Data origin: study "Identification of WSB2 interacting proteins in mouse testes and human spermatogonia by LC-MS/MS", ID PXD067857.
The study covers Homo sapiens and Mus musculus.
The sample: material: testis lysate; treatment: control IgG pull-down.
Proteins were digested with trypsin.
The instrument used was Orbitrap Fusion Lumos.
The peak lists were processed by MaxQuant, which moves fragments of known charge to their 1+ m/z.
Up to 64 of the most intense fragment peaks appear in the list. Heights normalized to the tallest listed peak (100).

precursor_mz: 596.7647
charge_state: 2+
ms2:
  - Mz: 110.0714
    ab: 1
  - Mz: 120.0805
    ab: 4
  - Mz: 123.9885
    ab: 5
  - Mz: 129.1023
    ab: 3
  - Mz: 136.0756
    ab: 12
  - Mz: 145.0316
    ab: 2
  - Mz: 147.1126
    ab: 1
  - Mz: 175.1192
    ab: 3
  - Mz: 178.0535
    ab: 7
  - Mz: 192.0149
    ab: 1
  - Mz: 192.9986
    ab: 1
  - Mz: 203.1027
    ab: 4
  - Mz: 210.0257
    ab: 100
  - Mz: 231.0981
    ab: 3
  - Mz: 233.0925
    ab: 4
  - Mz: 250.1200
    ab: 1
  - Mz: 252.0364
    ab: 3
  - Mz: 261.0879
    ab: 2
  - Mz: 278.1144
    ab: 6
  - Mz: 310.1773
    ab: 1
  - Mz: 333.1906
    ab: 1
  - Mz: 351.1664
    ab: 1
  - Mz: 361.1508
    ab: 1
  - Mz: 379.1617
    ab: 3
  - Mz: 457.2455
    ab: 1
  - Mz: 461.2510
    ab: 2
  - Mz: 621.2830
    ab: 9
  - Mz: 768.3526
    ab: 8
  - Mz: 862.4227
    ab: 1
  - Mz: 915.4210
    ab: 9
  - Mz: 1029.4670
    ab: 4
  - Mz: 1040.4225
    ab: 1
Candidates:
  YNFFC[Carbamidomethyl]QGTR (0.99)
Mods: carbamidomethylation on C5 | Elemental formula: C53H73N15O15S | Calculated monoisotopic mass: 1191.5131 Da | Mass error: +1.4 ppm | Explained intensity: 30%
Fragment matches: [(120.08, "Imm-F"), (136.08, "Imm-Y"), (175.12, "y1"), (250.12, "a2"), (261.09, "b2-NH3"), (278.11, "b2"), (333.19, "y3"), (461.25, "y4"), (621.28, "y5"), (768.35, "y6"), (915.42, "y7"), (1029.47, "y8")]